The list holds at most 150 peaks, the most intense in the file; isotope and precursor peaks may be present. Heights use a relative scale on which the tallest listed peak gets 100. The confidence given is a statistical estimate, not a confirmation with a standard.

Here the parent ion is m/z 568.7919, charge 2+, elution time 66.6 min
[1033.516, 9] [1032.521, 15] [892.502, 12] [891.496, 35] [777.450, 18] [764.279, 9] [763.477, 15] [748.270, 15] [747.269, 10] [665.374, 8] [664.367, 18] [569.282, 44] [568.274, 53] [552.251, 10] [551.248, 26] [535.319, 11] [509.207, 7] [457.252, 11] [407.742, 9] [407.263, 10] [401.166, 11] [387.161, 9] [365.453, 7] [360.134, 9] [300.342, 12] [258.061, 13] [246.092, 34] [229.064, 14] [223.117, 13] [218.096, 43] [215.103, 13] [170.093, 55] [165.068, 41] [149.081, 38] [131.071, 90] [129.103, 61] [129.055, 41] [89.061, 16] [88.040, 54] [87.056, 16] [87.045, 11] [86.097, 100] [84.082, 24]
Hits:
1) NMNIEQFLK (99%)
PTMs: none
Chemical formula: C50H81N13O15S
Monoisotopic mass: 1135.5696 Da
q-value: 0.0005
Protein: Importin-7, putative (PF3D7_0706000, C0H4L1)
Protein's organism: Plasmodium falciparum
Order not fixed by the main ion series: N1-M2, F7-K9
Peaks accounted for: [(84.082, "immonium K-NH3"), (86.097, "immonium L/I"), (87.056, "a1"), (129.103, "y1-H2O"), (218.096, "a2"), (229.064, "b2-NH3"), (246.092, "b2"), (360.134, "b3"), (407.263, "y3"), (535.319, "y4"), (664.367, "y5"), (665.374, "y5 isotope"), (777.450, "y6"), (891.496, "y7"), (892.502, "y7 isotope")]

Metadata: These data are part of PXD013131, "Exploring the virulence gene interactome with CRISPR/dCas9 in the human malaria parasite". Origin (species): Plasmodium falciparum 3D7. Experimental condition: strain: 3D7. The sample was digested using trypsin. These are HCD spectra acquired on Q Exactive HF-X.